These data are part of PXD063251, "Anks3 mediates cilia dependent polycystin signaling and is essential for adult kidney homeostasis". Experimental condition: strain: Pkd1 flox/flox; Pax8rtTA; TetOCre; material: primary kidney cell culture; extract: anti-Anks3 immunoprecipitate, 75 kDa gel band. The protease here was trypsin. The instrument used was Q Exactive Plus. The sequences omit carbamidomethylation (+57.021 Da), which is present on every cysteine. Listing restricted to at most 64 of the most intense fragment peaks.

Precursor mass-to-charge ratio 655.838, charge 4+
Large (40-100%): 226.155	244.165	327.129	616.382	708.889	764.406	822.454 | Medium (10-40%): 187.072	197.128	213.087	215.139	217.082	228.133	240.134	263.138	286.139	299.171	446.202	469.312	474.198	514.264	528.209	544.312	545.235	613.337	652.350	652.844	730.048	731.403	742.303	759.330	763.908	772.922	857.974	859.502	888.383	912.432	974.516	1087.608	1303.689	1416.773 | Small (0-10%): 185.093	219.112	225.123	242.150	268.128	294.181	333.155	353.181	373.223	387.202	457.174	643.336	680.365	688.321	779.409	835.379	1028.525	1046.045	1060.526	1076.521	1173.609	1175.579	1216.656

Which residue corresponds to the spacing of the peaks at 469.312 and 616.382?
Between the peaks lies a gap of 147.070, matching phenylalanine (F), for which the residue mass is 147.068.

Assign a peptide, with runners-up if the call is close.
EGVFPDNFAVQISELDKDFPKPK
Probability correct: 0.99

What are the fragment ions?
| m/z | ion |
|---|---|
| 185.093 | internal-PD-CO |
| 187.072 | b2+ |
| 213.087 | internal-PD |
| 217.082 | internal-SE |
| 219.112 | internal-FA |
| 226.155 | y2-H2O+ |
| 228.133 | internal-VQ |
| 242.150 | internal-QI |
| 244.165 | y2+ |
| 268.128 | b3-H2O+ |
| 286.139 | b3+ |
| 299.171 | internal-AVQ |
| 327.129 | internal-PDN |
| 333.155 | internal-NFA |
| 373.223 | internal-FPK |
| 469.312 | y4+ |
| 474.198 | internal-FPDN |
| 544.312 | y9++ |
| 545.235 | internal-PDNFA |
| 616.382 | y5+ |
| 643.336 | y11-H2O++ |
| 652.350 | y11++ |
| 708.889 | y12++ |
| 730.048 | y19+++ |
| 731.403 | y6+ |
| 742.303 | b7-NH3+ |
| 759.330 | b7+ |
| 763.908 | y13-H2O++ |
| 764.406 | y13-NH3++ |
| 772.922 | y13++ |
| 822.454 | y14++ |
| 857.974 | y15++ |
| 859.502 | y7+ |
| 888.383 | b8-H2O+ |
| 1046.045 | y18++ |
| 1087.608 | y9+ |
| 1216.656 | y10+ |
| 1303.689 | y11+ |
| 1416.773 | y12+ |

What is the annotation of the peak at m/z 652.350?
It is y11++ at m/z 652.350: the last 11 residues (SELDKDFPKPK), charge 2+.

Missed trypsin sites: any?
1 (after K17).